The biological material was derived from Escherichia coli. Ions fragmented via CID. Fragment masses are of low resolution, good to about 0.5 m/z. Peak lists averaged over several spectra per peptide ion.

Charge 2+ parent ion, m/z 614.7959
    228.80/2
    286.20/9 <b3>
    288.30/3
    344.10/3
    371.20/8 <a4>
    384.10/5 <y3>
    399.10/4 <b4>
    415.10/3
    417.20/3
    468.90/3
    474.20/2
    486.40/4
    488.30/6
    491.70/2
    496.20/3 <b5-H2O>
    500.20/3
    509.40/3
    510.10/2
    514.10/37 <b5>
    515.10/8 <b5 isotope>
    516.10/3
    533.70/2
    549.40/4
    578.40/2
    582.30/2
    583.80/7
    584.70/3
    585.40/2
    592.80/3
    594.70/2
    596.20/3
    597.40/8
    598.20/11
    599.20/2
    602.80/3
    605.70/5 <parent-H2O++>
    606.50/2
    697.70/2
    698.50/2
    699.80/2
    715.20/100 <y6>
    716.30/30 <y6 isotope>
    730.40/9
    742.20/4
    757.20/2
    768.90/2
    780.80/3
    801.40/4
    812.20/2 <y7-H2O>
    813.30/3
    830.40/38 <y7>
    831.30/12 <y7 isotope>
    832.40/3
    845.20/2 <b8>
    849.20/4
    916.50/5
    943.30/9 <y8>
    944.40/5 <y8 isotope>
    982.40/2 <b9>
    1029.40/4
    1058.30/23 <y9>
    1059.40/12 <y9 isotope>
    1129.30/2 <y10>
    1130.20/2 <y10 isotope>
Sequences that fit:
1) VADLDPSFHDL (0.99)
Chemical formula: C55H81N13O19; Monoisotopic mass: 1227.5772 Da; Matched intensity: 69%; Bond coverage: 7 of 10; Protein match: 2-oxoglutarate dehydrogenase E1 component (sucA, P0AFG3); Location: 120-130; Organism: Escherichia coli; Order taken from the database: P6-F8, D10-L11